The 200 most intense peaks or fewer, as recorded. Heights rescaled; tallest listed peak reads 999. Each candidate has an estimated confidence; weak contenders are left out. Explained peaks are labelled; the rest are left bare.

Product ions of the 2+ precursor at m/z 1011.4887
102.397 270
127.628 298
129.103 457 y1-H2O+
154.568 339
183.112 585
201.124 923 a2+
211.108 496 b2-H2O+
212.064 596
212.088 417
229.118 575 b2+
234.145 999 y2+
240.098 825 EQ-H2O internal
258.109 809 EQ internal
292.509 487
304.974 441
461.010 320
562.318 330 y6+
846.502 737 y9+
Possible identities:
- EVEQMDTDDIGKVGSALSK (confidence 60%)
Neutral mass: 2020.963 Da

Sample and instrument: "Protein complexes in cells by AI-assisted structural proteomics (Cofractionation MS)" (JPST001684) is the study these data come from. The origin of the sample is Bacillus subtilis subsp. subtilis str. 168. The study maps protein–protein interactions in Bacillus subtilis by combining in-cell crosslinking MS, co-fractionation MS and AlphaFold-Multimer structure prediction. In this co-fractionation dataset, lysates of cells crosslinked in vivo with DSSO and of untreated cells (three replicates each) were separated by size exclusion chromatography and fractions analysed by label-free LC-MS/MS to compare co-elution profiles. Recorded for this sample: strain: 168. Digest: trypsin. Instrument used: Q Exactive.